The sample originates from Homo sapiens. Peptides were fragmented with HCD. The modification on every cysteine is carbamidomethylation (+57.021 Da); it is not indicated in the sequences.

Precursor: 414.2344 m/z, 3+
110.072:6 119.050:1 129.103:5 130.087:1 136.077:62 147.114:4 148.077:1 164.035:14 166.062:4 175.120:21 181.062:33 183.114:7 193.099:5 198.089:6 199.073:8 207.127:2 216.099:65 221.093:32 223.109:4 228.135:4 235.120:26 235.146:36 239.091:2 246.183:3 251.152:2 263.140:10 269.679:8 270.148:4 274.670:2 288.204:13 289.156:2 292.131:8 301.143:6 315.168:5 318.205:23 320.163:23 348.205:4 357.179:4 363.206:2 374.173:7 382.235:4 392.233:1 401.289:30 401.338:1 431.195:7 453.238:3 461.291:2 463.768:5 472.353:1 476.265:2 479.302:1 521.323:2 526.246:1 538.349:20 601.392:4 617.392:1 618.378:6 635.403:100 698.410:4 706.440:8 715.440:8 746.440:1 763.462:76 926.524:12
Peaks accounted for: immonium H (110.07), immonium Y (136.08), y1 (175.12), int YG-CO (193.10), b2-H2O (198.09), b2-NH3 (199.07), int PH-CO (207.13), b2 (216.10), int YG (221.09), int QV (228.14), int PH (235.12), int VY-CO (235.15), int HL (251.15), int VY (263.14), y4 2+ (269.68), y2 (288.20), int YGA (292.13), b3 (315.17), y5 2+ (318.21), int VYG (320.16), int PHL (348.21), y7 2+ (382.24), y3 (401.29), int PHLL (461.29), y8 2+ (463.77), y4-NH3 (521.32), y4 (538.35), y5-NH3 (618.38), y5 (635.40), y6 (706.44), y7-NH3 (746.44), y7 (763.46), y8 (926.52)
Best candidate: SQVYGAPHLLR
P(correct): 99%
Other contenders: none in contention
Chemical formula: C56H89N17O15 | Monoisotopic mass: 1239.6724 Da | Error: +7.2 ppm | Stretches of unproven order: S1-Q2